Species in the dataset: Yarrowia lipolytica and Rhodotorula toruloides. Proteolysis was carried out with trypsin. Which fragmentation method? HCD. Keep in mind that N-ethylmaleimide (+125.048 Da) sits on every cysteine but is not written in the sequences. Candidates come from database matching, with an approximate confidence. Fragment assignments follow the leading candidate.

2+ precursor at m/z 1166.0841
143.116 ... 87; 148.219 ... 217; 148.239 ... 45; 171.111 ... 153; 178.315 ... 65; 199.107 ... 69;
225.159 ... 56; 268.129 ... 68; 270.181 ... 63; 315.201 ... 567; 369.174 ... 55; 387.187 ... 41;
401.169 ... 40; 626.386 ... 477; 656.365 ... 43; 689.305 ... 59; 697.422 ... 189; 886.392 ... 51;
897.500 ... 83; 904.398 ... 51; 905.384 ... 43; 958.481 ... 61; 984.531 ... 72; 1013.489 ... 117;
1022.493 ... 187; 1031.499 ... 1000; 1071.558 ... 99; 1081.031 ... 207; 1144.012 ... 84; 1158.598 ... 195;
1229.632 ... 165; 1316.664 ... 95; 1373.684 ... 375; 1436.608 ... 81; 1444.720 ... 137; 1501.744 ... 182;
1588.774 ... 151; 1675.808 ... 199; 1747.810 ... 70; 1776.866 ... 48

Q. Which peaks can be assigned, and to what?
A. 143.116 (a2), 171.111 (b2), 199.107 (int PT), 270.181 (b3), 315.201 (y3), 369.174 (int AEAP), 387.187 (int PTST), 626.386 (y6), 656.365 (b7), 697.422 (y7), 897.500 (y9), 958.481 (b11), 984.531 (y10), 1022.493 (y23-H2O++), 1031.499 (y23++), 1071.558 (y11), 1081.031 (y24++), 1158.598 (y12), 1229.632 (y13), 1316.664 (y14), 1373.684 (y15), 1444.720 (y16), 1501.744 (y17), 1588.774 (y18), 1675.808 (y19), 1776.866 (y20)

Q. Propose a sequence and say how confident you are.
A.
  AVVPTSTSSGAGSASSSAEAPTLPAK	confident, 99%

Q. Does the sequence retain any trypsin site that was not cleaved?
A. Missed cleavages: none.

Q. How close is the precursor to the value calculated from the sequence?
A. Theoretical m/z 1166.0874; mass error -2.8 ppm.